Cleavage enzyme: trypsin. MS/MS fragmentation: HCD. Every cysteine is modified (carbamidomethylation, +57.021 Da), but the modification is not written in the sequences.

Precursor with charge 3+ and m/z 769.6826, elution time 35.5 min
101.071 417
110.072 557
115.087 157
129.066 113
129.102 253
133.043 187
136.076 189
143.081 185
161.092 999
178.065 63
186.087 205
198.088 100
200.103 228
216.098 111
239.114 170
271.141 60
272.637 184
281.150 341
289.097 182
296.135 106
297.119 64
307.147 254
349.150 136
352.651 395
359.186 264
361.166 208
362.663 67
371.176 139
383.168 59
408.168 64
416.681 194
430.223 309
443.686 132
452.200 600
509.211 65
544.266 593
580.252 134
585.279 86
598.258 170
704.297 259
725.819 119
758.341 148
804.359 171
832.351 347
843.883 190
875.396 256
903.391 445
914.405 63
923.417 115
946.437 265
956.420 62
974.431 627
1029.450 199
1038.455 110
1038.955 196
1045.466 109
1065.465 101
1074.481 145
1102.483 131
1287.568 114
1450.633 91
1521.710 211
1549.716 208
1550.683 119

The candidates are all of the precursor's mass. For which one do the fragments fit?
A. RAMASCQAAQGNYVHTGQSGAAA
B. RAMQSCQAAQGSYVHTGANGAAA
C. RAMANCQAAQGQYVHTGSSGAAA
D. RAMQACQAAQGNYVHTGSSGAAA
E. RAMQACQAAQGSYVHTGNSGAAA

C.

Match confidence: firm
Annotation: 161.09 [y2]; 758.34 [y9]; 359.19 [b3]; 430.22 [b4]; 544.27 [b5]; 272.64 [b5^2+]; 704.30 [b6]; 352.65 [b6^2+]; 832.35 [b7]; 416.68 [b7^2+]; 903.39 [b8]; 452.20 [b8^2+]; 974.43 [b9]; 1102.48 [b10]; 1287.57 [b12]; 1450.63 [b13]; 725.82 [b13^2+]; 843.88 [b15^2+]; 1038.46 [b20^2+]; 143.08 [y2-18]; 271.14 [y4-18]; 408.17 [b7-17^2+]; 443.69 [b8-17^2+]; 956.42 [b9-18]; 914.41 [b17-17^2+]; 1029.45 [b20-18^2+]; 1065.47 [b21-17^2+]; 804.36 [a7]; 875.40 [a8]; 946.44 [a9]; 129.07 [int. GA]; 186.09 [int. AN]; 198.09 [int. SGA-18]; 200.10 [int. QA]; 216.10 [int. SGA]; 239.11 [int. HT]; 289.10 [int. CQ]; 296.14 [int. HTG]; 349.15 [int. GQY]; 383.17 [int. HTGS]; 101.07 [imm(Q)]; 110.07 [imm(H)]; 133.04 [imm(C(cam))]; 136.08 [imm(Y)]; 1038.96 [b20^2+ 13C]